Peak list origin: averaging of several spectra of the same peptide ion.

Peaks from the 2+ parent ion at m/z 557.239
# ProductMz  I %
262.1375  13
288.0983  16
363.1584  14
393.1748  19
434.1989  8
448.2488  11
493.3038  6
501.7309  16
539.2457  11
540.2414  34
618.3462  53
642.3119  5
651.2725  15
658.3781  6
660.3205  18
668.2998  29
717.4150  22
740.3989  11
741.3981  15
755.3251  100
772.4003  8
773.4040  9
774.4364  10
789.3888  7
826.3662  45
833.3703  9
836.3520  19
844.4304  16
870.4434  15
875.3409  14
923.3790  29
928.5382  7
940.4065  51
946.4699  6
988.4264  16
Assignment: (+42.01)-MNASQFMDK [0.99]
Mods: acetylation on the N-terminus; Formula: C46H72N12O16S2; Matched intensity: 55%; Bonds covered: 7 of 8; Residues whose order the peaks leave open: D8-K9
Ion assignments: 262.1375 is y2; 288.0983 is b2; 363.1584 is int(SQF); 393.1748 is y3; 434.1989 is int(ASQF); 540.2414 is y4; 651.2725 is y5-NH3; 668.2998 is y5; 755.3251 is y6; 826.3662 is y7; 923.3790 is y8-NH3; 940.4065 is y8

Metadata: Derived from Zea mays. Ion dissociation was performed by CID.